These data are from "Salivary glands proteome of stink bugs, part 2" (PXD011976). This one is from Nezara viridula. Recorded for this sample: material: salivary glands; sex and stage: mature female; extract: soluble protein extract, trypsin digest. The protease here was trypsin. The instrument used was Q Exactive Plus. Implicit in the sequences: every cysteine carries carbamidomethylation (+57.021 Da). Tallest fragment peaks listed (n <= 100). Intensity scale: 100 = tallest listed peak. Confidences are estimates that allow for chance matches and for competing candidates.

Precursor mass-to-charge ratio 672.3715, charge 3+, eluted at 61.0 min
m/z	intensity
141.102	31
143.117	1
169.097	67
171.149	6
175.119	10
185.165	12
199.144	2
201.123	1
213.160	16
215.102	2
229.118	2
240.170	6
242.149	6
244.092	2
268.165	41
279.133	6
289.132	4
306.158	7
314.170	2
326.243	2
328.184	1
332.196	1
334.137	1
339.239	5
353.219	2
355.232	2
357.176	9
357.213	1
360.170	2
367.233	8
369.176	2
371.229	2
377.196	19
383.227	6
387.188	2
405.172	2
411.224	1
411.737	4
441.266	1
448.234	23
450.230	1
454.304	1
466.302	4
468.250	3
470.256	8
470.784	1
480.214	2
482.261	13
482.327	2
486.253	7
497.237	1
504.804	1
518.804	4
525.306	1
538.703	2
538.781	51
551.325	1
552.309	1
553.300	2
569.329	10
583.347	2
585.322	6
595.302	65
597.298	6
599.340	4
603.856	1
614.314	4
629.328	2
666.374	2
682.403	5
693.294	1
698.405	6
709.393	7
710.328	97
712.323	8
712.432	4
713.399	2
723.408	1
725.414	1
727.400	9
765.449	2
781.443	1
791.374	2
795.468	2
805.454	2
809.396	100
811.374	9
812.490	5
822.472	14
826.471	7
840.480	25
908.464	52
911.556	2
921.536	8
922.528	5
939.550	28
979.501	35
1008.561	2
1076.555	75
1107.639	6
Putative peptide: VLLQDLTGVPAVVDFAAMR
Reliability: 99%
Other candidates: n/a
Modified residues: none
Calculated mass: 2014.0921 Da
Cleavages seen: 15 of 18
Measured neutral mass: 2014.093 Da
Peak annotations:
y1 175.12
y2 306.16
y3 377.20
y4 448.23
y5 595.30
y6 710.33
y7 809.40
y8 908.46
y9 979.50
y10 1076.56
y10^2+ 538.78
b2 213.16
b3 326.24
b4 454.30
b5 569.33
b8 840.48
b9 939.55
b11 1107.64
y2-17 289.13
y3-17 360.17
b7-18 765.45
b8-18 822.47
b9-18 921.54
b9-17 922.53
a2 185.17
a8 812.49
a9 911.56
int(PA-28) 141.10
int(PA) 169.10
int(VV-28) 171.15
int(VV) 199.14
int(DL-28) 201.12
int(VD) 215.10
int(DL) 229.12
int(LQ) 242.15
int(QD) 244.09
int(VPA) 268.17
int(VVD) 314.17
int(DFA) 334.14
int(LLQ) 355.23
int(LQD) 357.18
int(VPAV) 367.23
int(LTGV) 371.23
int(DLTG) 387.19
int(PAVVD) 482.26
int(PAVVDF) 629.33